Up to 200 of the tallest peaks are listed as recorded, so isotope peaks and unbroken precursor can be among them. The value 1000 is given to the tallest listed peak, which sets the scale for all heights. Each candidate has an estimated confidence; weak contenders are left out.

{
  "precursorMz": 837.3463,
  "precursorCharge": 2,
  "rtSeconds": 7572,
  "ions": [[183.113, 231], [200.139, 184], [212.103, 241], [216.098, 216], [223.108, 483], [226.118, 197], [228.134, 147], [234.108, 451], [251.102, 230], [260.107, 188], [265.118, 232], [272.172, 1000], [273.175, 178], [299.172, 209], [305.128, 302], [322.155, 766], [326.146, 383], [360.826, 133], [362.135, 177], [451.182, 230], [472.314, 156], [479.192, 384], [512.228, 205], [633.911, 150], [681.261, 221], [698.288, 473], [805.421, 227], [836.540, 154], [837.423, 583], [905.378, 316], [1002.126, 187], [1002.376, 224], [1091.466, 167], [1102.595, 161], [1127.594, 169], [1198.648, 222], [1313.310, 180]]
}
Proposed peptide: WYETPNNWADYTGG
ID confidence: very likely, 90%
Alternative assignments: none
Formula: C77H96N18O25; Monoisotopic mass: 1672.6794 Da; Share of listed intensity explained: 35%; Backbone bonds with an ion: 4 of 13; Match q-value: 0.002; Species: Chlorobaculum tepidum; Observed mass: 1672.678 Da
Assignments: 234.108: y3 | 479.192: b3 | 905.378: b7 | 1091.466: b8 | 216.098: y3-H2O | 322.155: a2 | 326.146: internal-PNN | 451.182: internal-ADYT | 512.228: internal-PNNW | 698.288: internal-PNNWAD

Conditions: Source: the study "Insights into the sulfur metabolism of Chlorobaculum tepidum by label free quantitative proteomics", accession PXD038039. The sample analysed here came from Chlorobaculum tepidum TLS. Experimental condition: material: whole cell lysate; time: 20 hours post incubation. Digestion: trypsin. MS2 fragmentation method: HCD.